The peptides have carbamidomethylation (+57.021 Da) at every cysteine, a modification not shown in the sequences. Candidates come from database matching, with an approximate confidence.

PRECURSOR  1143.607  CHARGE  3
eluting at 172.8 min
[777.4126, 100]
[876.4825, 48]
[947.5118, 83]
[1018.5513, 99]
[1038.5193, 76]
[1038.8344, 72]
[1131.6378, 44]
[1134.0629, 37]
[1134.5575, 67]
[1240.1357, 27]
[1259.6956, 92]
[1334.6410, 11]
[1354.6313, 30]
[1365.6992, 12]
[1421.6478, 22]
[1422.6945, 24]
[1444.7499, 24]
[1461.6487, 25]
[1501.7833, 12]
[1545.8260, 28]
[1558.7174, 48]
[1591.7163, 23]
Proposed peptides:
#1 LVLTSANGQDIKLDNGSGVTGQGALAAVGLNSGTTK as its M+1 isotope, less likely, 35%
#2 LVLTSANGQDIKLDN(deam)GSGVTGQGALAAVGLNSGTTK, less likely, 15%
#3 something else, about even, 50%
Either deamidation, or the instrument picked a heavier isotope.
Measured neutral mass: 3427.799 Da (M+1 peak)
Ions assigned, taking the likeliest candidate: [(777.4126, "y8"), (876.4825, "y9"), (947.5118, "y10"), (1018.5513, "y11"), (1131.6378, "y12"), (1259.6956, "y14"), (1545.8260, "y17")]

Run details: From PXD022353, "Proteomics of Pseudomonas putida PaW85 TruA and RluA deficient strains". Sample source (organism): Pseudomonas putida KT2440. Sample details: strain: PaW85 (KT2440 isogenic); material: whole cells; genotype: rluA deletion; medium: M9 glucose + casamino acids; time: mid-log phase. For digestion, trypsin was used. Mass spectrometer: LTQ Orbitrap XL.